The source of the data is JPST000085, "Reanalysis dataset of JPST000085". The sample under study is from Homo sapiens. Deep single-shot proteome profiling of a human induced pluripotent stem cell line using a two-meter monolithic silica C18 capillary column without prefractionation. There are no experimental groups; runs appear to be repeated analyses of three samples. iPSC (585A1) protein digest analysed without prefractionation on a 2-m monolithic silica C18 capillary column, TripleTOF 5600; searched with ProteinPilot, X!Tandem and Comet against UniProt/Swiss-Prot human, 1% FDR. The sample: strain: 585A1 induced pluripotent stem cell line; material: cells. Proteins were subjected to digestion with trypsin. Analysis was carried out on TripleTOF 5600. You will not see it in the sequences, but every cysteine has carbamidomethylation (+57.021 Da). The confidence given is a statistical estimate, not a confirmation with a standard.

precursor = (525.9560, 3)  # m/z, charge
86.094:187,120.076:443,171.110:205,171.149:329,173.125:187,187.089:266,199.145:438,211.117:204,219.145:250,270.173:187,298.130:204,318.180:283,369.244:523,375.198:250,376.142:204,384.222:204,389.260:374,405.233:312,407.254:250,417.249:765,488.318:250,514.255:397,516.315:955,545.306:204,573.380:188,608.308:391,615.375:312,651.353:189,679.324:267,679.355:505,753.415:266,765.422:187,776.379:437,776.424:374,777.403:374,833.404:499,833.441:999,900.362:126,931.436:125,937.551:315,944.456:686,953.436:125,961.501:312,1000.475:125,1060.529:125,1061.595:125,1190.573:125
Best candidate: VVAVFVQGPAWQFK
Est. probability: 0.99
Modified residues: none
Formula: C78H114N18O17
Calculated monoisotopic mass: 1574.8609 Da
Precursor mass error: -9.4 ppm
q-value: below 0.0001
Protein's organism: Homo sapiens
Observed mass: 1574.846 Da
Residues whose order the peaks leave open: A3-V4, W11-K14
Explained peaks:
171.149 → a2
199.145 → b2
318.180 → AVF internal
369.244 → b4
417.249 → VAVF internal
488.318 → a5
516.315 → b5
608.308 → y4
615.375 → b6
679.355 → y5
776.424 → y6
833.441 → y7
944.456 → y8-NH3
961.501 → y8